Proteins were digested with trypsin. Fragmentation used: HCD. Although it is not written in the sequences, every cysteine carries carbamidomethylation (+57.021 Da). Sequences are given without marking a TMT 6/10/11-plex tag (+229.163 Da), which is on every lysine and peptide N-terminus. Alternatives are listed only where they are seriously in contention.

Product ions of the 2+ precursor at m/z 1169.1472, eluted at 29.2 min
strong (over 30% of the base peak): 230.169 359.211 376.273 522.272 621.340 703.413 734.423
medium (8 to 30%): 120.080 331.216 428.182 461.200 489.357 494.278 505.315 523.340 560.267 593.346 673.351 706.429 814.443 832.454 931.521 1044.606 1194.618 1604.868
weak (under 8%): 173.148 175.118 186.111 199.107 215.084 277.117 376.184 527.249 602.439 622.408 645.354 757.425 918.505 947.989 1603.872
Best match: EYVLPSFEVLVEPTEK, probability 0.65; EYVLPSFEVIVEPTEK, probability 0.30
These differ only by I and L, which have the same mass.
Fragment annotation for the first candidate: imm(F) at 120.08, int. PT at 199.11, whole tag at 230.17, int. FE at 277.12, a1 at 331.22, b1 at 359.21, int. FEV at 376.18, y1 at 376.27, int. PSFE at 461.20, a2 at 494.28, y2 at 505.32, b2 at 522.27, int. PSFEV at 560.27, a3 at 593.35, b3 at 621.34, int. PSFEVL at 673.35, y4 at 703.41, a4 at 706.43, b4 at 734.42, y5-H2O at 814.44, y5 at 832.45, b6 at 918.51, y6 at 931.52, y7 at 1044.61, b8 at 1194.62, y12 at 1603.87, y12 isotope at 1604.87